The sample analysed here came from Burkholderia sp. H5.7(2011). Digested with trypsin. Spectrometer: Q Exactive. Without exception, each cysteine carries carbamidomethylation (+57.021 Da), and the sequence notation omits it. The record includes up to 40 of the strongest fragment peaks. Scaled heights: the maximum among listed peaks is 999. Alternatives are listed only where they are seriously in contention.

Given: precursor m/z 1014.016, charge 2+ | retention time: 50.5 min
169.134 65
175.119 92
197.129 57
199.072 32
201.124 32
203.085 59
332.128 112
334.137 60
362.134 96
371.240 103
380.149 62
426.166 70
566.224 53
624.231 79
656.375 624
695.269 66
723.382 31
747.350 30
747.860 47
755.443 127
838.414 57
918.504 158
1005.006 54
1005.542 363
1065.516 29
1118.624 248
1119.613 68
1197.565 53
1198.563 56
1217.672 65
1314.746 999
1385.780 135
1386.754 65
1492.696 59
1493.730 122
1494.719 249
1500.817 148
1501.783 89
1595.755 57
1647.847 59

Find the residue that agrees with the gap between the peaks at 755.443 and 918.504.
The spacing comes out at 163.061. That corresponds to tyrosine (Y), residue mass 163.063.

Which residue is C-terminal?
Arginine, R.

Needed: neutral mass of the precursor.
2026.017 Da, which is the difference m/z − 1.00728 multiplied by 2.

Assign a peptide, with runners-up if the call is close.
#1 ESYFDAPVLSYVPSTPVR, probability 99%

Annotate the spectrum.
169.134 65 int(PV-CO)
175.119 92 y1
197.129 57 int(PV)
199.072 32 b2-H2O
201.124 32 int(LS)
203.085 59 unknown
332.128 112 unknown
334.137 60 unknown
362.134 96 b3-H2O
371.240 103 y3
380.149 62 b3
426.166 70 int(YFD)
566.224 53 unknown
624.231 79 b5-H2O
656.375 624 y6
695.269 66 b6-H2O
723.382 31 unknown
747.350 30 unknown
747.860 47 unknown
755.443 127 y7
838.414 57 unknown
918.504 158 y8
1005.006 54 p-H2O^2
1005.542 363 y9
1065.516 29 unknown
1118.624 248 y10
1119.613 68 unknown
1197.565 53 unknown
1198.563 56 unknown
1217.672 65 y11
1314.746 999 y12
1385.780 135 y13
1386.754 65 unknown
1492.696 59 unknown
1493.730 122 unknown
1494.719 249 unknown
1500.817 148 y14
1501.783 89 unknown
1595.755 57 unknown
1647.847 59 unknown